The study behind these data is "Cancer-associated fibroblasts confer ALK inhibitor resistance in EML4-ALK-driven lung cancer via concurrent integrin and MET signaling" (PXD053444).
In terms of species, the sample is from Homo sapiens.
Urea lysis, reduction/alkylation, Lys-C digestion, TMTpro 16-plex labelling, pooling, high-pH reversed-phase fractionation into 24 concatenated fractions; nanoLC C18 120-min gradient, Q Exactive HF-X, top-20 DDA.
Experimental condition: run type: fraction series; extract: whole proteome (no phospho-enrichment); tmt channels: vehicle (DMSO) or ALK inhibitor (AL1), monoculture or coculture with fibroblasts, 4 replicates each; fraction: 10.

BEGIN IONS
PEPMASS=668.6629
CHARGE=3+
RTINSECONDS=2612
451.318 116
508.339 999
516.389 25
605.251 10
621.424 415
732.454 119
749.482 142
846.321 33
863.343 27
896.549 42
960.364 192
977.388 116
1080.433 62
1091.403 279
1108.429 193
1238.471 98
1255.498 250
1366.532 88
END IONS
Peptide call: QSSSSRDDNMFQIGK(+304.21)
ID confidence: 99%
Modified residues: a TMTpro tag on K15 | Calculated mass: 2002.9703 Da | Mass error: -1.7 ppm | Explained intensity: 99% | From protein: Activated RNA polymerase II transcriptional coactivator p15 (SUB1, P53999) | Taxon: Homo sapiens | Stretches of unproven order: Q1-D8
Matched peaks: 451.32 is y1 | 508.34 is y2 | 621.42 is y3 | 732.45 is y4-NH3 | 749.48 is y4 | 846.32 is b8-NH3 | 863.34 is b8 | 896.55 is y5 | 960.36 is b9-NH3 | 977.39 is b9 | 1080.43 is a10 | 1091.40 is b10-NH3 | 1108.43 is b10 | 1238.47 is b11-NH3 | 1255.50 is b11 | 1366.53 is b12-NH3